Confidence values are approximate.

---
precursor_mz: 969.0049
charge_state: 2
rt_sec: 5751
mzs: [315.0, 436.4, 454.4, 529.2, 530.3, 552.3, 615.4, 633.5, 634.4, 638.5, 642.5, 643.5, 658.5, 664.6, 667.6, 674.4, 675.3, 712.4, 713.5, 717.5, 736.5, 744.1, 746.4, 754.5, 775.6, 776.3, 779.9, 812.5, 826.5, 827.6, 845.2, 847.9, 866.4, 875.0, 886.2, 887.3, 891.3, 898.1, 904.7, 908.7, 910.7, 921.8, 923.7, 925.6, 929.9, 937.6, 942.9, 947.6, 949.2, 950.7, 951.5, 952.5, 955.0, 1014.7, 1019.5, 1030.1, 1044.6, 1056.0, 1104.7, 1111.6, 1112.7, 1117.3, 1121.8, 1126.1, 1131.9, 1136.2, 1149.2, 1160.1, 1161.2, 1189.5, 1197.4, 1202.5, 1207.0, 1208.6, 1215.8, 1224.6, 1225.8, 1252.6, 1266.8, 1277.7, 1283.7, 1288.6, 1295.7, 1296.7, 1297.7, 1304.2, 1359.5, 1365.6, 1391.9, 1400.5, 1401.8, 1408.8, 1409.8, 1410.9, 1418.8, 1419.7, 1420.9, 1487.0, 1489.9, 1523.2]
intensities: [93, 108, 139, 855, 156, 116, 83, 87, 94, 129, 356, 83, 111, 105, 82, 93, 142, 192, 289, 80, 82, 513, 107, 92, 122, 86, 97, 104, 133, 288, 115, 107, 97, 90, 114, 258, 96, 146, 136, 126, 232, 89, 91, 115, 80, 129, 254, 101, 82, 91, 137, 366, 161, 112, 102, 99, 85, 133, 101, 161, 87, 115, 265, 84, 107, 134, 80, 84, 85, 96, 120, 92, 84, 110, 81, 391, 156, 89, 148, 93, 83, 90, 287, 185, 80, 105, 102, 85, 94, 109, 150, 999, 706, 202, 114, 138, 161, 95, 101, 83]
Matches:
1. SVHPYEVAEVIALPVEQG (70%)
2. other (30%)
Observed mass: 1935.995 Da
Fragment assignments:
1408.8: b13
529.2: y5
1409.8: b13 iso1
1224.6: y12 or b11
642.5: y6
713.5: y7 or b6
1295.7: b12
1296.7: b12 iso1
1111.6: b10
530.3: y5 iso1
826.5: y8
925.6: y9
812.5: b7
1277.7: b12-H2O
1112.7: b10 iso1
643.5: y6 iso1

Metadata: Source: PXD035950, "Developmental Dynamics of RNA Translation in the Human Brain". Source species: Homo sapiens. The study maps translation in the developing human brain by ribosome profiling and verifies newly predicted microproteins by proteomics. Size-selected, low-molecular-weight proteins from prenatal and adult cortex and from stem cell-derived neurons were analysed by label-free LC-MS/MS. Size-selected gel bands cut and in-gel trypsin digested; peptides extracted with acetonitrile/formic acid; nano reverse-phase C18 LC (2.6 µm beads, 30 cm) gradient; LTQ Orbitrap Velos Pro data-dependent MS/MS, label-free. Sample details: material: neurons. Cleavage enzyme: trypsin. Instrument = LTQ Orbitrap Velos; fragmentation = CID. Fragment masses are of low resolution, good to about 0.5 m/z.